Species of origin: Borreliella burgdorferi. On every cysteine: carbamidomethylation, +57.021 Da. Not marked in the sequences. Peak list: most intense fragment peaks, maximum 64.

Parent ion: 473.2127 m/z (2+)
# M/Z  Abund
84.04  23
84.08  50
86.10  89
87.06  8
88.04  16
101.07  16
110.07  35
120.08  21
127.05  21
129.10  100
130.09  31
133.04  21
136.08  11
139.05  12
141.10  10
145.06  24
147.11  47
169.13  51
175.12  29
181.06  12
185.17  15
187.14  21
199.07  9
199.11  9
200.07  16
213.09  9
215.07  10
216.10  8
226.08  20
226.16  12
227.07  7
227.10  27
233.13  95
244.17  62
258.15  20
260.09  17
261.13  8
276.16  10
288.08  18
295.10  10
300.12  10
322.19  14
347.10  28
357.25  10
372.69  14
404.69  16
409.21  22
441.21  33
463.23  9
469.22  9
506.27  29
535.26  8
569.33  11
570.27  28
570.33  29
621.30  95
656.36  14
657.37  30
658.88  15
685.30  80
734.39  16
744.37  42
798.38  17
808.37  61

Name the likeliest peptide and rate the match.
M(ox)IDTM(ox)FR (99%)

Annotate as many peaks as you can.
  621.30 y5-64
  233.13 a2
  86.10 immonium L/I
  685.30 y5
  441.21 p-64^2
  506.27 y4-64
  175.12 y1
  570.27 y4
  120.08 immonium F
  798.38 y6
  734.39 y6-64
  88.04 immonium D
  322.19 y2
  469.22 y3
  261.13 b2

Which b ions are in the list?
b2.

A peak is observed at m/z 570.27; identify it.
m/z 570.27 is labelled y4, which refers to the last 4 residues (TMFR), charge 1+.

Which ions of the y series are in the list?
y1, y2, y3, y4, y5 and y6.

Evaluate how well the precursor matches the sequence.
With a calculated m/z of 473.2121, the error comes to +1.3 ppm.